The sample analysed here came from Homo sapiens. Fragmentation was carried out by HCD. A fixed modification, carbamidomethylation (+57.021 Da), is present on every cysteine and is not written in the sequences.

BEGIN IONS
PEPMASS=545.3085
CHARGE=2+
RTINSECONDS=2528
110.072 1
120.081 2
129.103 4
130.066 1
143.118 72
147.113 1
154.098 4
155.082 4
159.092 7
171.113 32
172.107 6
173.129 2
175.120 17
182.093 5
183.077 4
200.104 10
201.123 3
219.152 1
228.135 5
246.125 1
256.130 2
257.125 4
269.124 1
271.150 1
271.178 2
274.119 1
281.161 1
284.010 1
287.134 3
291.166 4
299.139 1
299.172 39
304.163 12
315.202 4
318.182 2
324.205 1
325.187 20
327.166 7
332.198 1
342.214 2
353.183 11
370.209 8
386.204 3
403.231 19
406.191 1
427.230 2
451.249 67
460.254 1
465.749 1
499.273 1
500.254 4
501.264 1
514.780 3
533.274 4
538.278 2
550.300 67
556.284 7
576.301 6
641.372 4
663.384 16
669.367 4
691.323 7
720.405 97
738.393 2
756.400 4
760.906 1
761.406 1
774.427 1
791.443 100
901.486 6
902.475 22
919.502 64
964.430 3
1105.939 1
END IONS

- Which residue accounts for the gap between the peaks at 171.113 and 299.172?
  The step is 128.059; glutamine (Q) has residue mass 128.059 and matches it.

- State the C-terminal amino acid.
  Arginine, symbol R.

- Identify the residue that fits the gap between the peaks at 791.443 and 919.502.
  The match is glutamine (Q): gap 128.059, residue mass 128.059.

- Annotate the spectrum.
  y1 +R 175.120; y2 +E 304.163; y3 +V 403.231; y4 +F 550.300; y5 +I 663.384; y5^2+ 332.198; y6 +G 720.405; y7 +A 791.443; y8 +Q 919.502; y8^2+ 460.254; b2 +AV 171.113; b3 +Q 299.172; b4 +A 370.209; b5 +G 427.230; y2-17 287.134; y3-17 386.204; y4-17 533.274; y8-18 901.486; y8-17 902.475; y8-18^2+ 451.249; b3-18 281.161; b4-17 353.183; b7-18 669.367; a2 143.118; a3 271.178; a4 342.214; int QA-28 172.107; int QA 200.104; int VQ 228.135; int QAG 257.125; int GIF 318.182; imm(F) 120.081

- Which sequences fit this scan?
  AVQAGIFVER [99%]

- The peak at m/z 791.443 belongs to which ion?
  The identity of the m/z 791.443 peak is y7: the last 7 residues (AGIFVER), charge 1+.

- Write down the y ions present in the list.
  y1, y2, y3, y4, y5, y6, y7 and y8.

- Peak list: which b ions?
  b2, b3, b4 and b5.